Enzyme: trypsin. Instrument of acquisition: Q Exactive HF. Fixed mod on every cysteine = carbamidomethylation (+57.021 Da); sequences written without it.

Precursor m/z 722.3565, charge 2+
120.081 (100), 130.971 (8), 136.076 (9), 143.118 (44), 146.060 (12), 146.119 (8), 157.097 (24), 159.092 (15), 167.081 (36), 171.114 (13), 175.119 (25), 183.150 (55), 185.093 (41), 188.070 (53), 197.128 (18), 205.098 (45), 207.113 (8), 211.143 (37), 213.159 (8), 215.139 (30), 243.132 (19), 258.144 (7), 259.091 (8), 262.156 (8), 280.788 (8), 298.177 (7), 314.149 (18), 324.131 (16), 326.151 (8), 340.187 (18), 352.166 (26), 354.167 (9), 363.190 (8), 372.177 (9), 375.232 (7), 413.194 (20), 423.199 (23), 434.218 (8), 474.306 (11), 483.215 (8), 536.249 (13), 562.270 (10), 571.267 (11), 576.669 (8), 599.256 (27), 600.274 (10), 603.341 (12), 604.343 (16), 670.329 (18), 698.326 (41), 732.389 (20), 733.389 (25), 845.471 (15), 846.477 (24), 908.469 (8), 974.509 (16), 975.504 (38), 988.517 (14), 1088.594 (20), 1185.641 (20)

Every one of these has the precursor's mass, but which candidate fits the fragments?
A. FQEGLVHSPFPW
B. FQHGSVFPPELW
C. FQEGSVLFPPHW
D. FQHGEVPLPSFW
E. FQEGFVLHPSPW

The peptide is FQHGEVPLPSFW (D). b and y ions matched to peaks: 1 for A, 3 for B, 2 for C, 9 for D and 1 for E.

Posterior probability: 0.99
Explained peaks:
205.10: y1+
352.17: y2+
536.25: y4+
845.47: y7+
974.51: y8+
413.19: b3+
599.26: b5+
698.33: b6+
908.47: b8+
571.27: a5+
670.33: a6+
298.18: int(LPS)
324.13: int(HGE)
423.20: int(HGEV)
120.08: F immonium
159.09: W immonium